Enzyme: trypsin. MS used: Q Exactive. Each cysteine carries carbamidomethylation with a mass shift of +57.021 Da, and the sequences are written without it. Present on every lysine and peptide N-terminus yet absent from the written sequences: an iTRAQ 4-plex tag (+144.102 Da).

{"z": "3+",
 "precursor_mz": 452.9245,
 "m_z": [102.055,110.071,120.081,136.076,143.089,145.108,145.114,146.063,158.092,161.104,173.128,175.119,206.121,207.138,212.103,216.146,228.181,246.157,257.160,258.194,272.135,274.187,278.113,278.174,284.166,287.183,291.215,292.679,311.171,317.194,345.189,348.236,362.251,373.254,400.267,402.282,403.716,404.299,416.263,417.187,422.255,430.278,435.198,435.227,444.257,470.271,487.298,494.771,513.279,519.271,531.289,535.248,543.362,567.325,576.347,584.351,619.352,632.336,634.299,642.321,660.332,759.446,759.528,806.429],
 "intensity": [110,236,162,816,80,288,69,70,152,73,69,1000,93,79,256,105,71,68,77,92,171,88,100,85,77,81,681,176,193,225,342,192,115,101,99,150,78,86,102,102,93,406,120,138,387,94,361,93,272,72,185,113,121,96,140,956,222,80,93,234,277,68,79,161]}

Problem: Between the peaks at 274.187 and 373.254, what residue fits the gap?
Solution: Observed difference: 99.067. Matching residue: valine (V). Residue mass: 99.068.

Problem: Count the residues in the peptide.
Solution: Residues: 11.

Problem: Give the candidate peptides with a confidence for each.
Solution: AEVSELPNVVR, confident

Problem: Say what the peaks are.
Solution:
ion	m/z
imm. E	102.06
cleaved tag	145.11
y1-NH3	158.09
y1	175.12
int(PN)	212.10
b1	216.15
y2-NH3	257.16
y2	274.19
y5-NH3^2	284.17
y5^2	292.68
int(PNV)	311.17
a2	317.19
b2	345.19
y3	373.25
a3	416.26
b3	444.26
y4-NH3	470.27
y4	487.30
b4-H2O	513.28
b4	531.29
y5-NH3	567.33
y5	584.35
a5	632.34
b5-H2O	642.32
b5	660.33

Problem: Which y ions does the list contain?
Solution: y1, y2, y3, y4 and y5.

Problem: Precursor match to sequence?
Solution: The computed m/z is 452.9250; the error is therefore -1.0 ppm.

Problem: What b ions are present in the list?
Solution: b1, b2, b3, b4 and b5.